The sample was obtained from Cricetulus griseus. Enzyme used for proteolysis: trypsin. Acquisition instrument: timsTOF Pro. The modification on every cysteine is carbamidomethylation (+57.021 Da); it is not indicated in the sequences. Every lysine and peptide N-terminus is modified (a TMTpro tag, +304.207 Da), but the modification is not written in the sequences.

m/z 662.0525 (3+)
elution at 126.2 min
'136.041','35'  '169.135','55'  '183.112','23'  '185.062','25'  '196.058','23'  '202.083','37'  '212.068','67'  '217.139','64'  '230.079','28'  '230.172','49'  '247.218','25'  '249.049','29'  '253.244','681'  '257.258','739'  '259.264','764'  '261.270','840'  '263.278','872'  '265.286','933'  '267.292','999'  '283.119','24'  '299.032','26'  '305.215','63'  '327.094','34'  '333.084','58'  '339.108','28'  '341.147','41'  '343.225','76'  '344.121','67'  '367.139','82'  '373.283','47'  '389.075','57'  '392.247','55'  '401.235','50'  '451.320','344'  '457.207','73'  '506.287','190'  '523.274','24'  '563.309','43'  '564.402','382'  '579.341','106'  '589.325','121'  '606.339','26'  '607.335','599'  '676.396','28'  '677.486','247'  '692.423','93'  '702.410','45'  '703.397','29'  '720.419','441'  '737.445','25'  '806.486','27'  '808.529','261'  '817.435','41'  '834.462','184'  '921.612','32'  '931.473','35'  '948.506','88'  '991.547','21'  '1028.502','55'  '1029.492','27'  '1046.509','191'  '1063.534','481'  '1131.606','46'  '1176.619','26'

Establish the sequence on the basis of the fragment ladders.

Converting the precursor at m/z 662.0525 (3+) to neutral mass gives 1983.136 Da.

The y series is read from the C-terminus and starts from water plus a proton (19.018):
y1 451.320: +432.302 = K(+304.21)
y2 564.402: +113.082 = L/I
y3 677.486: +113.084 = L/I
y4 808.529: +131.043 = M
y5 921.612: +113.083 = L/I
How far from the last y ion to MH+? 1062.53 = an unassigned stretch

The b series is read from the N-terminus and starts from a proton (1.007):
b1 392.247: +391.240 = S with the terminal +304.21
b2 506.287: +114.040 = N
b3 607.335: +101.048 = T
b4 720.419: +113.084 = L/I
b5 834.462: +114.043 = N
b6 948.506: +114.044 = N
b7 1063.534: +115.028 = D
b8 1176.619: +113.085 = L/I

SNTLNNDIMLIK matches; calculated mass 1983.132 Da. The ladders do not distinguish L from I.

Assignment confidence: very strong, 99%
Labelled peaks:
ion	m/z
y1	451.320
y2	564.402
y3	677.486
y4	808.529
y5	921.612
b1	392.247
b2	506.287
b3	607.335
b4	720.419
b5	834.462
b6	948.506
b7	1063.534
b8	1176.619
b3-H2O	589.325
b4-H2O	702.410
b4-NH3	703.397
b5-NH3	817.435
b6-NH3	931.473
b7-NH3	1046.509
a3	579.341
a4	692.423
int(NND)	344.121
int(LNND)	457.207
whole tag	305.215